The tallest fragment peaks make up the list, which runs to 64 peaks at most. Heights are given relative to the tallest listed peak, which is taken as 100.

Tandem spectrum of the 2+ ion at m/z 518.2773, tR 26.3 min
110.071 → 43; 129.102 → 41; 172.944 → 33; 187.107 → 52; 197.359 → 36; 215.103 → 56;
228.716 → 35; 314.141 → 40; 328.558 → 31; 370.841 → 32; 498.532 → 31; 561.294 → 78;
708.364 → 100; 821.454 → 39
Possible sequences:
1. DVLFIDASR (high, 90%)
Modifications: none
Chemical formula: C46H74N12O15
Error: +0.4 ppm
Backbone bonds with an ion: 3 of 8
Protein: site-specific DNA-methyltransferase (adenine-specific) (CPZ25_012900, A0A4P9CBR3)
Protein positions: 428-436
Species: Eubacterium maltosivorans
Measured neutral mass: 1034.540 Da
Residues whose order the peaks leave open: D1-V2, I5-R9
What each peak is:
a2 187.107
b2 215.103
y5 561.294
y6 708.364
y7 821.454

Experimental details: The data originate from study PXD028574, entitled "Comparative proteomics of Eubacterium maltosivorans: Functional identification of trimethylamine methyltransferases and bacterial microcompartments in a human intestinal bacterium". Sample species: Eubacterium maltosivorans. Conditions of this sample: material: cells; medium: basal medium with 2.5 g/L peptone and 2.5 g/L yeast extract; time: late exponential phase. Digestion of the proteins employed trypsin. The instrument in this experiment was Orbitrap Exploris 480; ions were fragmented by HCD.